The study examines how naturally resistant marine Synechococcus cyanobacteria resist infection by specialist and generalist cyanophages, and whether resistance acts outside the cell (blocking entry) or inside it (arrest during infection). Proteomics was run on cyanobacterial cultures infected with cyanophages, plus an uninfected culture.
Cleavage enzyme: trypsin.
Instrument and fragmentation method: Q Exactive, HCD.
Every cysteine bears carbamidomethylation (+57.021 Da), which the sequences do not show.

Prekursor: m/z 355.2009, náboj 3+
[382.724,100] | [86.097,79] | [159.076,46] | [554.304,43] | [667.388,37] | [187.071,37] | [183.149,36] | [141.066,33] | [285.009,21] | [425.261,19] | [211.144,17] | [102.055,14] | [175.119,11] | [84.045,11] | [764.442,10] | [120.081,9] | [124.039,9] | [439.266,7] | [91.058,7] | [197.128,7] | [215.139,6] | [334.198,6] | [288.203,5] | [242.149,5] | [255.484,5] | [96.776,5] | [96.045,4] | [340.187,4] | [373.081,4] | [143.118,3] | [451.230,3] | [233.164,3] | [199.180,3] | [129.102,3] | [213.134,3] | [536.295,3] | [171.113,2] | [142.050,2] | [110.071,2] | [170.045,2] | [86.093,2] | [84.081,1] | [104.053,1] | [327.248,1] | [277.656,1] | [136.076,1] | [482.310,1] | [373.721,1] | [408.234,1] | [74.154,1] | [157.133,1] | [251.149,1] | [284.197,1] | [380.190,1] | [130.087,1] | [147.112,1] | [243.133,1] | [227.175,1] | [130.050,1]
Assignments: {"y1+": 175.12, "y2+": 288.20, "y3+": 425.26, "y3++": 213.13, "y4+": 554.30, "y4++": 277.66, "y5+": 667.39, "y5++": 334.20, "y6+": 764.44, "y6++": 382.72, "y6+++": 255.48, "y7++": 439.27, "b2+": 187.07, "y3-NH3+": 408.23, "y4-H2O+": 536.30, "y6-H2O++": 373.72, "a2+": 159.08, "internal LP-CO": 183.15, "internal LP": 211.14, "internal EL-CO": 215.14, "internal EL": 243.13, "internal HL": 251.15, "internal ELP": 340.19, "internal LEH": 380.19, "immonium E-H2O": 84.05, "immonium L/I": 86.10, "immonium E": 102.06, "immonium H": 110.07}
Candidates, best first:
1. GELPLEHLR 0.99
Mods: none
Chemical formula: C47H78N14O14
Mass error: -1.2 ppm
Matched intensity: 78%
Bond coverage: 7 of 8
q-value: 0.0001
Observed mass: 1062.581 Da
Order taken from the database: G1-E2